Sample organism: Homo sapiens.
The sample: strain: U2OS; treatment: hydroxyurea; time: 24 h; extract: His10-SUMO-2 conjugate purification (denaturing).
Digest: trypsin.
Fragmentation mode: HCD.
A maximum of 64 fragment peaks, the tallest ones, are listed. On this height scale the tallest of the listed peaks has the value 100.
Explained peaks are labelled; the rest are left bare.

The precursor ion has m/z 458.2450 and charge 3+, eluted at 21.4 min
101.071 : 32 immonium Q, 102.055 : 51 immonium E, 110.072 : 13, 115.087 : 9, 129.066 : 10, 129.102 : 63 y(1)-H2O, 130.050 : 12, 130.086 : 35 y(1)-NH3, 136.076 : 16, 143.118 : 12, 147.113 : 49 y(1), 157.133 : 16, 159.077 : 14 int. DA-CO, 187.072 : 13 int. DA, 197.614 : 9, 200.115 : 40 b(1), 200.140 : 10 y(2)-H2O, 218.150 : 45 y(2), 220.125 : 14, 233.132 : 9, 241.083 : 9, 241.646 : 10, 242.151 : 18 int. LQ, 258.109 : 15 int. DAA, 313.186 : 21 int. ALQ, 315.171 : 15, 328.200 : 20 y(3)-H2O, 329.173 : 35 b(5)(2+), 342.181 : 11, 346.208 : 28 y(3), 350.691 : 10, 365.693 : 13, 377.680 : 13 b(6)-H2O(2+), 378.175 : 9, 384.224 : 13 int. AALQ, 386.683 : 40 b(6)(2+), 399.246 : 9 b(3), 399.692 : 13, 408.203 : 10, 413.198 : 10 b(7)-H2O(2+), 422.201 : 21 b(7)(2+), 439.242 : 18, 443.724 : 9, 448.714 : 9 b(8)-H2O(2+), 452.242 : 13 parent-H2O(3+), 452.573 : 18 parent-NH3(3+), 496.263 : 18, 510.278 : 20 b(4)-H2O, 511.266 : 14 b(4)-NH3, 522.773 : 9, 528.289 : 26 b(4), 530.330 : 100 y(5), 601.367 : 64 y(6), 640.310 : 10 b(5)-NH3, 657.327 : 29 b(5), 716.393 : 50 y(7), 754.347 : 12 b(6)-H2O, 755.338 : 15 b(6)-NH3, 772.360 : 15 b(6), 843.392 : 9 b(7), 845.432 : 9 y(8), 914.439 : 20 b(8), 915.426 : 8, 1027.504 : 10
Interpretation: [+43.0058]-RKAEEDAALQAK (firm)
Bond coverage: 10 of 11 | Protein match: Treacle protein (TCOF1, Q13428) | Species: Homo sapiens | Observed mass: 1371.713 Da | Stretches of unproven order: K2-A3